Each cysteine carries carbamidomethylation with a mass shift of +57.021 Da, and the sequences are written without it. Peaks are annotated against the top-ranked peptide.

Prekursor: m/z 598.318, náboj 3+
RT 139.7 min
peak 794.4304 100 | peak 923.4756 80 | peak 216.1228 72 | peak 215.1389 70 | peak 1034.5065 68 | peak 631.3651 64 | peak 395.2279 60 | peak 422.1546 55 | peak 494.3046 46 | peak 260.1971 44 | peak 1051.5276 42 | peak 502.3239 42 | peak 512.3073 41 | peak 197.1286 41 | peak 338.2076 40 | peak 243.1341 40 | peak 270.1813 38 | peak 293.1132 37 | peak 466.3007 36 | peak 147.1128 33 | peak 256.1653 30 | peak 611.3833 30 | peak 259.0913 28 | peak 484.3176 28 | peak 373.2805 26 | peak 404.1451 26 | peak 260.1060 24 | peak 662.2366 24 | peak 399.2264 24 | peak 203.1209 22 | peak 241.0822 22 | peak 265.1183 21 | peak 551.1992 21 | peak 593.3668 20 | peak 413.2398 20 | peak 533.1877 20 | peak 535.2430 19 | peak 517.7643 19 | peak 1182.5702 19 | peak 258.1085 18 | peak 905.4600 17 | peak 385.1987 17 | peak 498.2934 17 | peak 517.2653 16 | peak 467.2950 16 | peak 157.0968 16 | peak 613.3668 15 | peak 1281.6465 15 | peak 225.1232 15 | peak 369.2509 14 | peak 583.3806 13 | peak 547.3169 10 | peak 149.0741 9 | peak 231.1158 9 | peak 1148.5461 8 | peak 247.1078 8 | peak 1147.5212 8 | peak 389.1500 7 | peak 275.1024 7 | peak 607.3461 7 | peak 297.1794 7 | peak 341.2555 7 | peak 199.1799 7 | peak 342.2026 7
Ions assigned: 147.1128 (y1 +K), 260.1971 (y2 +I), 373.2805 (y3 +I), 502.3239 (y4 +E), 631.3651 (y5 +E), 794.4304 (y6 +Y), 923.4756 (y7 +E), 1051.5276 (y8 +Q), 1182.5702 (y9 +M), 1281.6465 (y10 +V), 243.1341 (b2 +EL), 413.2398 (b4 +LG), 512.3073 (b5 +V), 611.3833 (b6 +V), 484.3176 (y4-H2O), 905.4600 (y7-H2O), 1034.5065 (y8-NH3), 517.2653 (y8-H2O++), 225.1232 (b2-H2O), 338.2076 (b3-H2O), 395.2279 (b4-H2O), 593.3668 (b6-H2O), 215.1389 (a2), 583.3806 (a6), 157.0968 (int GV), 203.1209 (int VM-CO), 231.1158 (int VM), 241.0822 (int EE-H2O), 256.1653 (int GVV), 258.1085 (int QE), 259.0913 (int EE), 260.1060 (int MQ), 265.1183 (int EY-CO), 270.1813 (int LGV), 275.1024 (int EY-H2O), 293.1132 (int EY), 369.2509 (int LGVV), 389.1500 (int MQE), 404.1451 (int EYE-H2O), 422.1546 (int EYE), 535.2430 (int YEEI), 551.1992 (int EYEE), 517.7643 (y8-H2O++ isotope)
Suggested sequence: ELLGVVMQEYEEIIK
Match confidence: confident
Mods: none; Chemical formula: C81H133N17O26S; Calculated monoisotopic mass: 1791.9328 Da; Intensity explained: 77%; Cleavages seen: 12 of 14; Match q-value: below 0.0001; Precursor neutral mass: 1791.932 Da; Order not shown by the fragments: E1-L2, L3-G4

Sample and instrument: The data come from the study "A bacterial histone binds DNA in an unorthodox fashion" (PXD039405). Sample conditions: organism: Bdellovibrio bacteriovorus; material: cells; extract: whole cell extract; method: Q Exactive, HCD, 120 min gradient. Protease used: trypsin. MS/MS fragmentation: HCD.